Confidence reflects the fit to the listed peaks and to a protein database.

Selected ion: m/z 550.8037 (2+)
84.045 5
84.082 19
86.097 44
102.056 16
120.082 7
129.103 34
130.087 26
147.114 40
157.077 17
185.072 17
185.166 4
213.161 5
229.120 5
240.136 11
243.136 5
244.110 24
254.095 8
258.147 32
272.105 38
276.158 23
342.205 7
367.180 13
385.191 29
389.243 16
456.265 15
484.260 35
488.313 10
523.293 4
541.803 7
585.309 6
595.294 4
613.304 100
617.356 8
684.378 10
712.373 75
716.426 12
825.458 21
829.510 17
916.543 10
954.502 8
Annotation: 84.045 = imm. E-H2O | 84.082 = imm. K-NH3 | 86.097 = imm. L/I | 102.056 = imm. E | 129.103 = y(1)-H2O | 130.087 = y(1)-NH3 | 147.114 = y(1) | 243.136 = internal-IE | 258.147 = y(2)-H2O | 276.158 = y(2) | 367.180 = b(3)-H2O | 385.191 = b(3) | 389.243 = y(3) | 541.803 = precursor-H2O++ | 684.378 = a(6) | 712.373 = b(6) | 716.426 = y(6) | 825.458 = b(7) | 954.502 = b(8)
Putative peptide: [Acetyl]-ADRKQAIEK (prob. 0.90)
Cleavages seen: 4 of 8
Measured neutral mass: 1099.593 Da
Order not fixed by the main ion series: A1-R3, K4-A6

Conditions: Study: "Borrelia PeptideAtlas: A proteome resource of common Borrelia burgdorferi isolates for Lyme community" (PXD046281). Sample: Borreliella burgdorferi. Conditions of this sample: run type: fraction series; strain: B31-5A4; extract: total proteome, high pH reversed-phase fractionation; fraction: fraction 13.